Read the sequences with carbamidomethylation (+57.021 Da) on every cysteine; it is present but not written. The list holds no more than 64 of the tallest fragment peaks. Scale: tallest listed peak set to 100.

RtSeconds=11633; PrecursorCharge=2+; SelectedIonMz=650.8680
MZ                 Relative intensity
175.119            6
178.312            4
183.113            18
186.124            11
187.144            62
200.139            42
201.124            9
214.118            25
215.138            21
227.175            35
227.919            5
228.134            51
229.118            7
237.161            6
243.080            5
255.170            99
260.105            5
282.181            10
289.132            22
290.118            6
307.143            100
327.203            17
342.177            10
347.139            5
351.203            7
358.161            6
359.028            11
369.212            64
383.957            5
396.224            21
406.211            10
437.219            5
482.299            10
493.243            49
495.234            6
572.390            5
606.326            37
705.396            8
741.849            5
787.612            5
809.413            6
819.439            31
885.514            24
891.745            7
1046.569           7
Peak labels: {"y2": 307.143, "y3": 406.211, "y4": 493.243, "y5": 606.326, "y6": 705.396, "y7": 819.439, "y9": 1046.569, "b2": 255.170, "b3": 369.212, "b4": 482.299, "y2-H2O": 289.132, "y2-NH3": 290.118, "b2-H2O": 237.161, "b3-H2O": 351.203, "a2": 227.175, "internal LS-H2O": 183.113, "internal NV-CO": 186.124, "internal IN-CO": 200.139, "internal LS": 201.124, "internal NV": 214.118, "internal IN": 228.134, "internal VC": 260.105, "internal INV": 327.203, "internal NIN": 342.177, "internal SVC": 347.139}
Sequences that fit:
  (fo)-LININVLSVCK (confidence 90%)
Formula: C57H101N15O17S | Precursor error: -0.5 ppm | From protein: Very-long-chain 3-oxoacyl-CoA reductase (Hsd17b12, O70503) | Residues: 157-167 | Observed mass: 1299.721 Da | Order taken from the database: L1-I2, C10-K11

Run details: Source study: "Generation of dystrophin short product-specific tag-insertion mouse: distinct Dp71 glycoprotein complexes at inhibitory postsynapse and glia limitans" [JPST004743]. Source organism: Mus musculus. Enzymatic digestion was performed using trypsin. Mass spectrometer: Q Exactive. Fragmentation method: HCD.